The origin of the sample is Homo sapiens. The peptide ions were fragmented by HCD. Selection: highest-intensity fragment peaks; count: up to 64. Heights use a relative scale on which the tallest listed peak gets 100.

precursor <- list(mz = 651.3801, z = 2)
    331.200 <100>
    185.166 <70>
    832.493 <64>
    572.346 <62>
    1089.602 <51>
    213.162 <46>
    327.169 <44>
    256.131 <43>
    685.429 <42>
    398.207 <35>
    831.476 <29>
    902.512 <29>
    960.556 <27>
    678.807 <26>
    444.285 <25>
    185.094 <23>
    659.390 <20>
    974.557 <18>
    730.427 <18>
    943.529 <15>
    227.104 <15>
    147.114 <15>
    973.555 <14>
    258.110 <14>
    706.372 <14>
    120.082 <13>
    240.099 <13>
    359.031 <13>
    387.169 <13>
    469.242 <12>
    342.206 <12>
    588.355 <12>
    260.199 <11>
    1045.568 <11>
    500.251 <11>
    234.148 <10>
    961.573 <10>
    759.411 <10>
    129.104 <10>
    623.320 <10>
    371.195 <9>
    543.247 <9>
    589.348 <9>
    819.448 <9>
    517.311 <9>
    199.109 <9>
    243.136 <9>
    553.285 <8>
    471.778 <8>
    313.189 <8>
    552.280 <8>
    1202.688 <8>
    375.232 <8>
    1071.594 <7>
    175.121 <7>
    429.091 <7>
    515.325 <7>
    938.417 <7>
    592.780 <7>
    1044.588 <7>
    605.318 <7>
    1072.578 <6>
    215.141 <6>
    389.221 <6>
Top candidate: VLEQFLGALPSK, probability 0.99
Chemical formula: C61H100N14O17
Theoretical neutral mass: 1300.7391 Da
Error: +5.0 ppm
Intensity explained: 58%
Bond coverage: 11 of 11
Peak labels: y3 = 331.200, a2 = 185.166, y8 = 832.493, y6 = 572.346, y10 = 1089.602, b2 = 213.162, y7 = 685.429, y9 = 960.556, y4 = 444.285, internal-PS = 185.094, b6 = 730.427, y9-NH3 = 943.529, y1 = 147.114, internal-EQ = 258.110, Imm-F = 120.082, internal-EQ-H2O = 240.099, b3 = 342.206, y2 = 234.148, y1-H2O = 129.104, internal-LEQ = 371.195, internal-LE = 243.136, y9-H2O++ = 471.778, y3-H2O = 313.189, y11 = 1202.688, y10-H2O = 1071.594, y5 = 515.325, y10-NH3 = 1072.578, internal-LE-CO = 215.141, internal-QFL = 389.221